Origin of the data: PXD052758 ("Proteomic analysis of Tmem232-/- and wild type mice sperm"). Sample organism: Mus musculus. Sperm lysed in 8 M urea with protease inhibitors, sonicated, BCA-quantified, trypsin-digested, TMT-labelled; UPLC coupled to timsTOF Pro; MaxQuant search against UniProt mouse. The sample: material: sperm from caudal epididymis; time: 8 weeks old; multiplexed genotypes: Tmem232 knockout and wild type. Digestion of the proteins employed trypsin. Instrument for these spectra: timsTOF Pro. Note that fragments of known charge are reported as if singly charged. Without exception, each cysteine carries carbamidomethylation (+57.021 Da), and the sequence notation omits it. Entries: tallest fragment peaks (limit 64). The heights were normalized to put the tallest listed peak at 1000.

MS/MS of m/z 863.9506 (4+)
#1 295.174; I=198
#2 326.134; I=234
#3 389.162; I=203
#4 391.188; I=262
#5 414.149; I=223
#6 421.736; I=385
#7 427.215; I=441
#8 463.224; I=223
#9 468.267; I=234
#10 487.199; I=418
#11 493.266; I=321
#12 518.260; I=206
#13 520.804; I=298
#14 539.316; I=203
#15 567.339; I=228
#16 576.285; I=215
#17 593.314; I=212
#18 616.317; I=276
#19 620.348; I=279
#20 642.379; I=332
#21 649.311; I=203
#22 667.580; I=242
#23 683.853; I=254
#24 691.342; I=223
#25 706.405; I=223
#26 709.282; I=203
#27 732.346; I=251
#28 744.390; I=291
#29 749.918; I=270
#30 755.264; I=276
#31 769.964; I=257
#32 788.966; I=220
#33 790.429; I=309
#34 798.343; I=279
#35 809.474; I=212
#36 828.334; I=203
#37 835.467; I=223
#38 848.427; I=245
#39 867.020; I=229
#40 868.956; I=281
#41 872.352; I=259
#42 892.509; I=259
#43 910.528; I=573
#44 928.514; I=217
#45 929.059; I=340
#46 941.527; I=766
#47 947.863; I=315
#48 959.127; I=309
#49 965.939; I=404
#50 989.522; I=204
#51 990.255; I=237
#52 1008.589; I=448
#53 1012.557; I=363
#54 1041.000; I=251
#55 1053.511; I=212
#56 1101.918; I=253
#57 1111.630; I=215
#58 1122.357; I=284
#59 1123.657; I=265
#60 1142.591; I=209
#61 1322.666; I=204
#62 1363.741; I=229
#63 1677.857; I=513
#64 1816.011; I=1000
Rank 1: ISGEKEVVVVATDYM(+15.99)TYTVIDITSLVAGAVHR
Probability correct: 0.60
Precursor neutral mass: 3451.773 Da
Peak annotations:
421.736: b8²⁺
520.804: b10²⁺
593.314: y6-NH3
892.509: y9-NH3
941.527: b9
1111.630: b11
1123.657: y11
1816.011: y17